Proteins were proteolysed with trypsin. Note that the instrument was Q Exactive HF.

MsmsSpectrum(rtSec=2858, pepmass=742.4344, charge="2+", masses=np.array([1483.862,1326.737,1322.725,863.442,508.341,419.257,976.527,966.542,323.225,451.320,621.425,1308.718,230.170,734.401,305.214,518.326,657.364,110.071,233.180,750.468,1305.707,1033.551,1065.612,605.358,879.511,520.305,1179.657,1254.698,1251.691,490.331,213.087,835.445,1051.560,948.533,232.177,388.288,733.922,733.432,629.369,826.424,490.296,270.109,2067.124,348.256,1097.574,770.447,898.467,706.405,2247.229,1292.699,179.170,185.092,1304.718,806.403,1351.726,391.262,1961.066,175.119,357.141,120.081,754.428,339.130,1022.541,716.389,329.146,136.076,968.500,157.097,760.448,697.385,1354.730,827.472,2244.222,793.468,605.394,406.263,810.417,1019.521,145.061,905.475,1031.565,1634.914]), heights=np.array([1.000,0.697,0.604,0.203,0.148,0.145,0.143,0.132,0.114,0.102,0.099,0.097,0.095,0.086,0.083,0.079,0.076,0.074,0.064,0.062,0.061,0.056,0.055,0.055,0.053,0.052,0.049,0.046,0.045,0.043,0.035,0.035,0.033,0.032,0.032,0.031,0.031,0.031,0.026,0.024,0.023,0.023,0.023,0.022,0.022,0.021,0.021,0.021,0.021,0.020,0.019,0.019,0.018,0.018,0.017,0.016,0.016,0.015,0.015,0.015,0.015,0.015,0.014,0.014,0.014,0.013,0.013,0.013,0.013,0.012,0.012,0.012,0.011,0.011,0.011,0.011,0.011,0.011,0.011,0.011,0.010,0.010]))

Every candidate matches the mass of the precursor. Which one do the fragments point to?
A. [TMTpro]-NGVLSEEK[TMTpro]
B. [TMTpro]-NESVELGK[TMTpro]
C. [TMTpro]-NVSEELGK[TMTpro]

[TMTpro]-NVSEELGK[TMTpro] (C). Matches among the b and y ions: 4 for A, 10 for B and 14 for C.

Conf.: 99%
Ions assigned:
305.21,intact tag
391.26,a1
419.26,b1
451.32,y1
490.33,a2
508.34,y2
518.33,b2
605.36,b3
621.43,y3
706.41,a4
716.39,b4-H2O
733.43,precursor-H2O^2
733.92,precursor-NH3^2
734.40,b4
750.47,y4
835.45,a5
863.44,b5
879.51,y5
948.53,y6-H2O
966.54,y6
976.53,b6
1033.55,b7
1065.61,y7
1483.86,precursor